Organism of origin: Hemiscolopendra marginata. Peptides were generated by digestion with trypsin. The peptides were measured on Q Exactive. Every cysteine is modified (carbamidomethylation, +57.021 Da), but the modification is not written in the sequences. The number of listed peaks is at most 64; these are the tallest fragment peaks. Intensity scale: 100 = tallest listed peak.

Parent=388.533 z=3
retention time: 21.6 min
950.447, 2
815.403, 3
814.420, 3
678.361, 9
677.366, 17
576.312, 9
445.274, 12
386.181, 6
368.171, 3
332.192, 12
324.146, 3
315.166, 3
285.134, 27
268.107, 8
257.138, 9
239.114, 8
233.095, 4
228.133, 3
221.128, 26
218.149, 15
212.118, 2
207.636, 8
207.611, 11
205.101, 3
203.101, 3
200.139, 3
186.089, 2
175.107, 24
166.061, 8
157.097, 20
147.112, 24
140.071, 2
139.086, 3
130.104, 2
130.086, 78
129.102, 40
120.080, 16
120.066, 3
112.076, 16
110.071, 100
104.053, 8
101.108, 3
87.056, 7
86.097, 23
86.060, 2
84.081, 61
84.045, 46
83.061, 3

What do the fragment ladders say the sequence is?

Precursor: m/z 388.533; charge: 3+; neutral mass: 1162.577 Da.

y series, read from the C-terminus, beginning at water plus a proton (19.018):
y1 147.112: +128.094 = K
y2 218.149: +71.037 = A
y3 332.192: +114.043 = N
y4 445.274: +113.082 = L/I
y5 576.312: +131.038 = M
y6 677.366: +101.054 = T
y7 814.420: +137.054 = H
MH+ minus the last y ion: 349.16 = a stretch of undetermined residues

Putting the steps together: <gap 349.16>HTMLNAK. This is not a full sequence. Mass does not tell L from I, so L stands for either.

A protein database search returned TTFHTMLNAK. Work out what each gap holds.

349.16: TTF, 349.164 by calculation
Peptide mass: 1162.580 Da (calculated).

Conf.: very high
Marked peaks: imm(K-NH3) (84.081), imm(L/I) (86.097), imm(N) (87.056), imm(K) (101.108), imm(M) (104.053), imm(H) (110.071), imm(F) (120.080), y1-H2O (129.102), y1-NH3 (130.086), y1-H2O+i (130.104), y1 (147.112), a2 (175.107), y2-H2O (200.139), b2 (203.101), TM-CO internal (205.101), y2 (218.149), LN internal (228.133), TM internal (233.095), HT internal (239.114), FH-CO internal (257.138), FH internal (285.134), y3-NH3 (315.166), y3 (332.192), TFH-H2O internal (368.171), TFH internal (386.181), y4 (445.274), y5 (576.312), y6 (677.366), y7 (814.420)